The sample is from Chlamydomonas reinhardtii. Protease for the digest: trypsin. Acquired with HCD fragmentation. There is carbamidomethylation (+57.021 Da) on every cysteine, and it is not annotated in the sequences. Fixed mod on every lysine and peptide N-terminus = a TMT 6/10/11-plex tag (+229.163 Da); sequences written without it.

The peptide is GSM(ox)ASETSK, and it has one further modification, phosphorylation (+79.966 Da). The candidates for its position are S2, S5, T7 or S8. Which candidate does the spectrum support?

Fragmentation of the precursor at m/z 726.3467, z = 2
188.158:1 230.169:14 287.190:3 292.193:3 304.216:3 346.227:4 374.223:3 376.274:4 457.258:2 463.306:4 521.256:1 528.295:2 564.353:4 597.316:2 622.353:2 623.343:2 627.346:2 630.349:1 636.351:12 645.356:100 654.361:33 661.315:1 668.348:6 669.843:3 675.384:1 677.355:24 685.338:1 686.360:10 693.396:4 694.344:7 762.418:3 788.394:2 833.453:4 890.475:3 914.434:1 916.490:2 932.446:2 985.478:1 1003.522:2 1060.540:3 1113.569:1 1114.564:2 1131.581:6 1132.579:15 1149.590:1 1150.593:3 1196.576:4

Compatible with y3 at 564.353 and y4 at 693.396: S5. Not compatible: T7. Ion(s) b2 at 374.223 and b3 at 521.256: match for S5, no match for S2. Agreement with y2 at 463.306, y3 at 564.353 and y4 at 693.396 is found for S5 but not for S8. The modification sits at S5, so the peptide is GSM(ox)AS(ph)ETSK.

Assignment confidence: 99%
Interpreted peaks: {"230.169": "tag ion", "287.190": "b1", "346.227": "a2", "374.223": "b2", "376.274": "y1", "457.258": "b3-CH4SO", "463.306": "y2", "521.256": "b3", "528.295": "b4-CH4SO", "564.353": "y3", "661.315": "b5-H3PO4", "675.384": "y4-H2O", "677.355": "precursor-H3PO4++", "693.396": "y4", "694.344": "precursor-CH4SO++", "762.418": "y5-H3PO4", "833.453": "y6-H3PO4"}